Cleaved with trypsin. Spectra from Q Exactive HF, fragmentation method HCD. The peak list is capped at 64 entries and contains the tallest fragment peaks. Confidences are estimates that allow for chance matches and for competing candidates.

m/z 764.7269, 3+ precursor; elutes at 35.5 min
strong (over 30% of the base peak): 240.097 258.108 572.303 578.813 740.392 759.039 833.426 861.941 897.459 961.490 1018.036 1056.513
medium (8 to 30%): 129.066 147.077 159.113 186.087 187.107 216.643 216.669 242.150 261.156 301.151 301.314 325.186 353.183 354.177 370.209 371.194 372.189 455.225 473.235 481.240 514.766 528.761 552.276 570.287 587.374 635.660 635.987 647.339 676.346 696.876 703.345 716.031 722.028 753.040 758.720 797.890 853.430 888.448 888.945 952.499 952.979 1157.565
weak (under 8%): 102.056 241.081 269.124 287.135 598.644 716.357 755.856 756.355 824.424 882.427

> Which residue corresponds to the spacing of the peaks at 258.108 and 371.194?
A difference of 113.086 is observed; it matches leucine or isoleucine (L/I), residue mass 113.084.

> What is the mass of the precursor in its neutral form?
2291.159 Da, the result of (m/z minus 1.00728) times 3.

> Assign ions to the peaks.
y4 587.374; y10^2 578.813; y11^2 +H 647.339; y12^2 +V 696.876; y13^2 +S 740.392; y14^2 +W 833.426; y15^2 +G 861.941; y16^2 +A 897.459; y17^2 +Q 961.490; y18^2 +L 1018.036; b2 +EQ 258.108; b3 +L 371.194; b5 +QA 570.287; y14-18^2 824.424; y15-17^2 853.430; y16-18^2 888.448; y16-17^2 888.945; y17-17^2 952.979; b2-18 240.097; b2-17 241.081; b3-18 353.183; b4-18 481.240; b5-18 552.276; a1 102.056; prec-18^3 758.720; int(AG) 129.066; int(SV-28) 159.113; int(SV) 187.107; int(QL) 242.150; int(AQT) 301.151; int(PGAQ) 354.177; int(QLQ) 370.209; int(PGAQT) 455.225

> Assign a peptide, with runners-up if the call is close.
EQLQAGWSVHPGAQTDRQRK
Conf.: secure, 99%